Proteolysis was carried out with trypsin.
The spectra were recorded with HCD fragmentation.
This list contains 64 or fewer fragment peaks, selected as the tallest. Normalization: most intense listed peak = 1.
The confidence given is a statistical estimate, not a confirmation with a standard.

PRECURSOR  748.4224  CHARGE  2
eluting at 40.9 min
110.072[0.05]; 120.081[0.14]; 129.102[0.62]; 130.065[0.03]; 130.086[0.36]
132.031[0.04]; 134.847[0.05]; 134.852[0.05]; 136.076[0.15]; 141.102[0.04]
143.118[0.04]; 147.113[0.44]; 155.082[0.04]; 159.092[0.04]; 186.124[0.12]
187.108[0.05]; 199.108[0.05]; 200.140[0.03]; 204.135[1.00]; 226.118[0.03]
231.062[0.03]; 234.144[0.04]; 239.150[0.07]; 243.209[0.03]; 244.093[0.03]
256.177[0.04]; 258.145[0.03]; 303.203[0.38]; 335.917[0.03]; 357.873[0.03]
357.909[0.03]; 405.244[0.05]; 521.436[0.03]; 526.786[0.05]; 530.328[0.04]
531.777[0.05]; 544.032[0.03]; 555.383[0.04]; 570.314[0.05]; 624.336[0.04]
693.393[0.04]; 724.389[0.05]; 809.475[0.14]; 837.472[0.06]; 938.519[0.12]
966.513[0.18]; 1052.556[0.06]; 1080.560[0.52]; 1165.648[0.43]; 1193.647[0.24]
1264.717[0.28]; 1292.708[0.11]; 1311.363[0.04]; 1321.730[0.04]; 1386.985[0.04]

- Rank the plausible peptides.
  VRAWGPGLEGGIVGK
Confidence: near certain, 99%
Competing matches: none

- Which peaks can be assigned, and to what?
  y1-H2O: 129.102
y1-NH3: 130.086
y1: 147.113
int GP: 155.082
W immonium: 159.092
y2-H2O: 186.124
y2-NH3: 187.108
y2: 204.135
b2-NH3: 239.150
int EGG: 244.093
b2: 256.177
y3: 303.203
y6: 530.328
b11-H2O++: 531.777
b5: 570.314
b7: 724.389
a8: 809.475
b8: 837.472
a9: 938.519
b9: 966.513
a11: 1052.556
b11: 1080.560
a12: 1165.648
b12: 1193.647
a13: 1264.717
b13: 1292.708

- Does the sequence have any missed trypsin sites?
  1, C-terminal to R2.

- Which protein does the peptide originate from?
  Filamin-A (Flna, Q8BTM8), residues 579 to 593.

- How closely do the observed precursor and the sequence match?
  Calc. m/z 748.4226, error -0.3 ppm.

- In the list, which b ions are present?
  b2, b5, b7, b8, b9, b11, b12 and b13.